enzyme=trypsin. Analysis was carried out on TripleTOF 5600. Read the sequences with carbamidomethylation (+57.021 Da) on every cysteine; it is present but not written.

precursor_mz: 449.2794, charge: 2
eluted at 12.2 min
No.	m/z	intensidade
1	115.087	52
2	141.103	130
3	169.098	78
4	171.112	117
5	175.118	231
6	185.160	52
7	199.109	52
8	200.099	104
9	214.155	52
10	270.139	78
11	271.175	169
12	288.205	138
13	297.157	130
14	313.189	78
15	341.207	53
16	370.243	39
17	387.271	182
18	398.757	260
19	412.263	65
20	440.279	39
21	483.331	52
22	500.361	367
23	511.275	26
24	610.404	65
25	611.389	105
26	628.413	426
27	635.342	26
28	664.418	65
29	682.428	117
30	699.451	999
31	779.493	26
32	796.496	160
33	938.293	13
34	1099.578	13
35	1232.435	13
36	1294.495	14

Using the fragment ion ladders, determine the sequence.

The precursor ion (m/z 449.2794, charge 2+) has a neutral mass of 896.544 Da.

Starting from water plus a proton (19.018), the y series reads from the C-terminus:
y1 175.118: +156.100 = R
y2 288.205: +113.087 = L/I
y3 387.271: +99.066 = V
y4 500.361: +113.090 = L/I
y5 628.413: +128.052 = Q
y6 699.451: +71.038 = A
y7 796.496: +97.045 = P
Subtracting the last y ion from MH+: 101.06 = T

Assigned peptide TPAQLVLR, theoretical mass 896.544 Da. Caveat: nothing in these steps tells L from I.

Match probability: 99%
Peak labels: y6 (699.451), y5 (628.413), y4 (500.361), y7++ (398.757), y1 (175.118), y3 (387.271), y2-NH3 (271.175), y7 (796.496), y2 (288.205), PA-CO internal (141.103), PAQ internal (297.157), a2 (171.112), y6-NH3 (682.428), y5-NH3 (611.389), PA internal (169.098), AQL internal (313.189), b2 (199.109), y4-NH3 (483.331), y3-NH3 (370.243), precursor-H2O++ (440.279), y7-NH3 (779.493)